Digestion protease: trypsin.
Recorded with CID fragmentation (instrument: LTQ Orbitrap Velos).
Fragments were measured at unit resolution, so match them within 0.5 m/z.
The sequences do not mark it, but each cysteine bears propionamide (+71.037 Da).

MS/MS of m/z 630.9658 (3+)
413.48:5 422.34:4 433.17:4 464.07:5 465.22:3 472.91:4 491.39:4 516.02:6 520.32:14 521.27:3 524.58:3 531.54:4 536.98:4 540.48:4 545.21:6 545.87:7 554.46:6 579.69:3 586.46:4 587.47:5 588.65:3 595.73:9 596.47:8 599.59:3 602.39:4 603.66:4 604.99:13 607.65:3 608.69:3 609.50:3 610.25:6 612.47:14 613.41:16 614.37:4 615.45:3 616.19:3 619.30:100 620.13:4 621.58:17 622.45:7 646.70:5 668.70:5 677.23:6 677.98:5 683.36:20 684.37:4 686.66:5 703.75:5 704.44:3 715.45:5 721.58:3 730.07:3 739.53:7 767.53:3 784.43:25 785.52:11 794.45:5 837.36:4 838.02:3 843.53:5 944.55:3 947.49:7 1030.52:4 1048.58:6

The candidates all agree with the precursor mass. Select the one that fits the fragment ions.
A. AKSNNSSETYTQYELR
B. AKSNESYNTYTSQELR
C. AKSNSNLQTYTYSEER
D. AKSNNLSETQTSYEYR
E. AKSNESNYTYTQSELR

The answer is AKSNSNLQTYTYSEER, option C. Match counts for b and y ions: 2 for A, 2 for B, 19 for C, 7 for D and 1 for E.

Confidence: 99%
Identified fragments:
784.43: y6
683.36: y5
520.32: y4
604.99: b11^2
785.52: y6 13C
595.73: b11-18^2
947.49: y7
1048.58: y8
715.45: b7
843.53: b8
602.39: b6
684.37: y5 13C
944.55: b9
521.27: y4 13C